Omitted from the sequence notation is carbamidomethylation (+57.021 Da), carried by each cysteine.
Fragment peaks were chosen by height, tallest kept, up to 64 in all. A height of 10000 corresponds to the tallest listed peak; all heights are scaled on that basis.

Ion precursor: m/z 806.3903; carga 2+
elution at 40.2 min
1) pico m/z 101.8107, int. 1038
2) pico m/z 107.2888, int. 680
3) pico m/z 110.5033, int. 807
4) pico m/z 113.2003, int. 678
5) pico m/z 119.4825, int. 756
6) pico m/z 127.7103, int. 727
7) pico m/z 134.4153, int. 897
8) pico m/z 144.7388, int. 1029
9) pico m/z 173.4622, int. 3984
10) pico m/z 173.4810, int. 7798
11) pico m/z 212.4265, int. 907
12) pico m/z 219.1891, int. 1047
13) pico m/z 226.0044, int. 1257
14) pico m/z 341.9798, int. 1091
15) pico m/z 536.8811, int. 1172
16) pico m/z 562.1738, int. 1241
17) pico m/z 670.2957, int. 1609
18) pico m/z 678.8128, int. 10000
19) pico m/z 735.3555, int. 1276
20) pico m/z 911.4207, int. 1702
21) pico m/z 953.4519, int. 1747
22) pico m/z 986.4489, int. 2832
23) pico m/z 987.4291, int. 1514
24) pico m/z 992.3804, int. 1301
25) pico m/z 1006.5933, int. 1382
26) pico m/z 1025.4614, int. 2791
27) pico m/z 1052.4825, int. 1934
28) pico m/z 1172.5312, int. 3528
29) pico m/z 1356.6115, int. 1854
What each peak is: 911.4207 y8, 1025.4614 y9, 1172.5312 y10, 1356.6115 y12, 678.8128 y12(2+), 735.3555 y13(2+), 670.2957 y12-NH3(2+)
Potential peptides: {"AALPSFNSTFNNSNK": "good, 90%"}
Monoisotopic mass: 1610.7689 Da; Error: -1.8 ppm; Explained intensity: 39%; Backbone bonds with an ion: 5 of 14; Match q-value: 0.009; From protein: DUF953 family protein (SJAG_00489, B6JVS3); Position in protein: 45-59; Species: Schizosaccharomyces japonicus; Residues the ladder does not order: P4-S5, S8-K15

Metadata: Biological source: Schizosaccharomyces japonicus. The study asks which proteins stably or transiently associate with the nuclear poly(A)-binding protein Pab2 in fission yeast Schizosaccharomyces japonicus, as part of work on Pab2's role in centromeric heterochromatin. Biotinylated proteins from a strain expressing Pab2-TurboID were compared with those from the untagged parental strain. Recorded for this sample: material: vegetative cells; genotype: parental strain (untagged); treatment: no bait (parental control); extract: streptavidin enrichment of biotinylated proteins. Proteins were digested with trypsin. Spectra from Orbitrap Fusion, fragmentation method HCD.